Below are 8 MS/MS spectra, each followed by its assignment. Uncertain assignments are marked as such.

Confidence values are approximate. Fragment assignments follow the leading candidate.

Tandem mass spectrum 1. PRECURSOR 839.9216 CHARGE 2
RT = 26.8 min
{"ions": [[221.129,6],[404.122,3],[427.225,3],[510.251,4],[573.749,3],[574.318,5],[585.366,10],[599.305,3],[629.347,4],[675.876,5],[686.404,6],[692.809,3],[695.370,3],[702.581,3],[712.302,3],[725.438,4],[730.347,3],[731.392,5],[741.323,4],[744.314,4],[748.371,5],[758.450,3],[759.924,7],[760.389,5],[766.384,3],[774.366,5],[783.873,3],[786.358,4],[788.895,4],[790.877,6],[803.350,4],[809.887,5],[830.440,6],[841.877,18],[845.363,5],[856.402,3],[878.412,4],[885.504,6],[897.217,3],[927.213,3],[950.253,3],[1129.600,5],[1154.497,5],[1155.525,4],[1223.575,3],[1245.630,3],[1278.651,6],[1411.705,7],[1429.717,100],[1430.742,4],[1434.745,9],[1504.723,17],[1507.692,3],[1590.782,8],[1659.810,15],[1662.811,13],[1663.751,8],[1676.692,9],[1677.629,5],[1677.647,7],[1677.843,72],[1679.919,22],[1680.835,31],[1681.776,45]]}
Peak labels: {"585.366": "y5", "686.404": "y6 +T", "885.504": "y8 +QA", "1245.630": "y12", "1429.717": "y14 +PS", "788.895": "y15++ +F", "1411.705": "y14-H2O", "221.129": "a2", "1677.843": "prec"}
Sequences that fit:
#1 TFPSDSGTQATPDLLK with an M+1 precursor, moderate

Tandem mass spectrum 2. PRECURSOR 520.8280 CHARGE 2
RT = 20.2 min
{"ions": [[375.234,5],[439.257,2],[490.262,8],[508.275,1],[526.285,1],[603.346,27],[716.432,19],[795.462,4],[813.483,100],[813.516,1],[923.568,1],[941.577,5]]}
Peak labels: {"375.234": "y3 +SIR", "490.262": "y4 +N(+0.98)", "603.346": "y5 +L", "716.432": "y6 +L", "813.483": "y7 +P", "941.577": "y8 +K", "923.568": "y8-H2O", "439.257": "int(PLLN(+0.98))", "526.285": "int(PLLN(+0.98)S)"}
Sequences that fit:
#1 VKPLLN(+0.98)SIR, high
Elemental formula: C47H85N13O13 | Monoisotopic mass: 1039.6390 Da | Share of listed intensity explained: 96% | Bonds covered: 6 of 8

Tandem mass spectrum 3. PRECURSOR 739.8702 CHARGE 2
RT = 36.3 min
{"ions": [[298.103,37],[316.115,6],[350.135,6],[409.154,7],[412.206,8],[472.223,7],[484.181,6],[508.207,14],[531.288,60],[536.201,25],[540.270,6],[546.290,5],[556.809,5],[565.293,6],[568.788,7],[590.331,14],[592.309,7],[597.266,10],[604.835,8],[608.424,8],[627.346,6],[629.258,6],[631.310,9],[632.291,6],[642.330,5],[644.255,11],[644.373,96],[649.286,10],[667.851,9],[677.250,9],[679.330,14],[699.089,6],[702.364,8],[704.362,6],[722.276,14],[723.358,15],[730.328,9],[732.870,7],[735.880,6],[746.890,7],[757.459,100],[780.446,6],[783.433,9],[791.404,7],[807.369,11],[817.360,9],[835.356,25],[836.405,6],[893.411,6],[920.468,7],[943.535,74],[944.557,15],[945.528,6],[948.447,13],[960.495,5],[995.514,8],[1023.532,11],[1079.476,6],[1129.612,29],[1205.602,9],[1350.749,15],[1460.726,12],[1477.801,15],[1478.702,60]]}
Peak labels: {"531.288": "y4", "644.373": "y5 +L", "757.459": "y6 +L", "943.535": "y7 +W", "1129.612": "y8 +E(+57.02)", "350.135": "b3 +GYE", "536.201": "b4 +E(+57.02)", "722.276": "b5 +W", "835.356": "b6 +L", "948.447": "b7 +L", "627.346": "y5-NH3", "817.360": "b6-H2O", "508.207": "a4", "807.369": "a6", "298.103": "int(EE(+57.02)-H2O)", "316.115": "int(EE(+57.02))"}
Sequences that fit:
#1 GYEE(+57.02)WLLNEIR, moderate

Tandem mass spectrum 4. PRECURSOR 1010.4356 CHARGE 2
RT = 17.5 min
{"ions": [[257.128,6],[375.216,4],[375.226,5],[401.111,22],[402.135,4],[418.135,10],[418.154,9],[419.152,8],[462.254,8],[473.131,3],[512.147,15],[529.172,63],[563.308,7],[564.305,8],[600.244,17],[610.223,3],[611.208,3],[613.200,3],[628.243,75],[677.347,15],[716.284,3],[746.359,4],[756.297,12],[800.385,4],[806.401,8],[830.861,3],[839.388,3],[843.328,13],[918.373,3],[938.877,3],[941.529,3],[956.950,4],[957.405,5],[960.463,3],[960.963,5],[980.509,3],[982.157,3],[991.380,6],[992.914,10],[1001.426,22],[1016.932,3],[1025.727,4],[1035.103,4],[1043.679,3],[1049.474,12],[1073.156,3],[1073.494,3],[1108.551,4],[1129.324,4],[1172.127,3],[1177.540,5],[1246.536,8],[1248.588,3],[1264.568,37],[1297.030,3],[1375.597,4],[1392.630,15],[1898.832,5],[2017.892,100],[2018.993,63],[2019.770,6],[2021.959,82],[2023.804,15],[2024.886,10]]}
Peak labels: {"375.226": "y3 +DLK", "462.254": "y4 +S", "563.308": "y5 +T", "677.347": "y6 +N", "806.401": "y7 +E", "1049.474": "y9 +DQ", "1177.540": "y10 +Q", "1264.568": "y11 +S", "1392.630": "y12 +Q", "746.359": "y13++ +V", "418.135": "b3 +C(+57.02)EQ", "529.172": "b4 +Q(-17.03)", "628.243": "b5 +V", "756.297": "b6 +Q", "843.328": "b7 +S", "1246.536": "y11-H2O", "1375.597": "y12-NH3", "401.111": "b3-NH3", "512.147": "b4-NH3", "610.223": "b5-H2O", "611.208": "b5-NH3", "600.244": "a5", "1001.426": "prec-H2O++"}
Sequences that fit:
#1 C(+57.02)EQQ(-17.03)VQSQDQENTSDLK, low
#2 C(+57.02)EQ(-17.03)QVQSQDQENTSDLK, very low
The doubt is over which residue is modified.

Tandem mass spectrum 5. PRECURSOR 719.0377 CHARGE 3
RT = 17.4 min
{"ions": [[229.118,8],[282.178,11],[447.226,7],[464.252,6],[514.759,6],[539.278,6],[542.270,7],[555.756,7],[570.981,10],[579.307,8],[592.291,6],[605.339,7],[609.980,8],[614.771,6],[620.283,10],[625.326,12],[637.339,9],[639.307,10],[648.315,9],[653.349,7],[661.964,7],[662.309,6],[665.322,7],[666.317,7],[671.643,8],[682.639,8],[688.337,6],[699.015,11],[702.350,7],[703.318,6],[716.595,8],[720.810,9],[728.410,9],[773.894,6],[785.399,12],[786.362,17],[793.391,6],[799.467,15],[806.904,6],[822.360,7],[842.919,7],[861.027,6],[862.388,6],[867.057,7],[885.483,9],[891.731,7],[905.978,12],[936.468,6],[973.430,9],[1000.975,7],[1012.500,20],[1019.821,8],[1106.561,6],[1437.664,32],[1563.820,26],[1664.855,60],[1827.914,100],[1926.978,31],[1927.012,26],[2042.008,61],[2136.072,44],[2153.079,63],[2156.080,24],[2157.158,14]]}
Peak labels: {"799.467": "y7", "1563.820": "y12", "1664.855": "y13 +T", "1827.914": "y14 +Y", "609.980": "y14+++", "1926.978": "y15 +V", "2042.008": "y16 +D", "229.118": "b2 +LD", "592.291": "b5 +VYT", "773.894": "y12-NH3++", "1012.500": "y16-H2O++", "702.350": "b6-H2O"}
Sequences that fit:
#1 LDVYTQWH(+57.02)QQPQTTKPK, very low

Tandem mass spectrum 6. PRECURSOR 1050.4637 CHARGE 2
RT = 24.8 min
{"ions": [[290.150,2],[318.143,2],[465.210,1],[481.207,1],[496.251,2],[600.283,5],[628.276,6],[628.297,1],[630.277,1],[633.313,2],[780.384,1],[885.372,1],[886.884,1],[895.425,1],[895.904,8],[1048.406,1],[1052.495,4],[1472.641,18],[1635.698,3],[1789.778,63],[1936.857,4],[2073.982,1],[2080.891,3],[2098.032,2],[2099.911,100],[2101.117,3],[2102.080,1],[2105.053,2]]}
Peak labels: {"496.251": "y4", "633.313": "y5 +H", "780.384": "y6 +F", "1052.495": "y9 +GTN", "1472.641": "y12 +PC(+57.02)Y", "1635.698": "y13 +Y", "1789.778": "y15 +PG", "1936.857": "y16 +F", "465.210": "b4", "628.276": "b5 +Y", "885.372": "b7 +PC(+57.02)", "1048.406": "b8 +Y", "886.884": "y15-NH3++", "600.283": "a5", "2099.911": "prec", "318.143": "int(PGY)"}
Sequences that fit:
#1 YFPGYPC(+57.02)YGTNFHGTYR, very high
Elemental formula: C99H126N24O26S | Monoisotopic mass: 2098.8996 Da | Share of listed intensity explained: 89% | Bonds covered: 9 of 16 | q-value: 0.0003

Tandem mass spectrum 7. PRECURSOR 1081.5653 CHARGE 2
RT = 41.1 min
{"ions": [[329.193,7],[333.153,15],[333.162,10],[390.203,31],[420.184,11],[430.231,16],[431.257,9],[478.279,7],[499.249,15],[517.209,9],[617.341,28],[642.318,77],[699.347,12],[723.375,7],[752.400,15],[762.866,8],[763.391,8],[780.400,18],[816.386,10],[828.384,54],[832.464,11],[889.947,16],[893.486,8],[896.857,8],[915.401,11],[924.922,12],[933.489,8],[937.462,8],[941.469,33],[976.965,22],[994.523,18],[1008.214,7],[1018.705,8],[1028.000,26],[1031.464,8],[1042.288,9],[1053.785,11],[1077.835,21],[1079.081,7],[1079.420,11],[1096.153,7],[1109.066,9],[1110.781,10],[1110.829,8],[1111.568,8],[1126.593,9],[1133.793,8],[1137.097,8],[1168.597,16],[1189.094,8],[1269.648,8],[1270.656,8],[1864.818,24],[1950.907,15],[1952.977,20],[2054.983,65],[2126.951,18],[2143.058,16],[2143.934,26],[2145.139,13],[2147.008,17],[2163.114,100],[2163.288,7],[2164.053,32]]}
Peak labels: {"329.193": "y3 +PGR", "642.318": "y6 +PDT", "828.384": "y7 +E(+57.02)", "941.469": "y8 +I", "1111.568": "y10 +GL", "1168.597": "y11 +G", "1269.648": "y12 +T", "390.203": "b3 +FLE", "617.341": "b5 +VQ", "780.400": "b6 +Y", "893.486": "b7 +L", "994.523": "b8 +T", "752.400": "a6", "1270.656": "y12 M+1"}
Sequences that fit:
#1 FLEVQYLTGGLIE(+57.02)PDTPGR, moderate

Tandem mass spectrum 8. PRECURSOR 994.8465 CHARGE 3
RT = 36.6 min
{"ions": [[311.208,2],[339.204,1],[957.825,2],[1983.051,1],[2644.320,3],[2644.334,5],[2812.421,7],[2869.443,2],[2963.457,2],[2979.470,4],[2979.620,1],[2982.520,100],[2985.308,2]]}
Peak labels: no assignments
Sequences that fit: unidentified

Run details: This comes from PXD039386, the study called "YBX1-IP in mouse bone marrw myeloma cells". The material is from Mus musculus. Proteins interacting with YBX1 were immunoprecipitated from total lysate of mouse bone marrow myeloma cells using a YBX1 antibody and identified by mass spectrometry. The sample: material: bone marrow myeloma cells; treatment: immunoprecipitation with anti-YBX1 antibody; extract: YBX1 immunoprecipitate, in-gel trypsin digest. The proteins had been digested by trypsin. The peptide ions were fragmented by CID; the mass spectrometer was Q Exactive HF.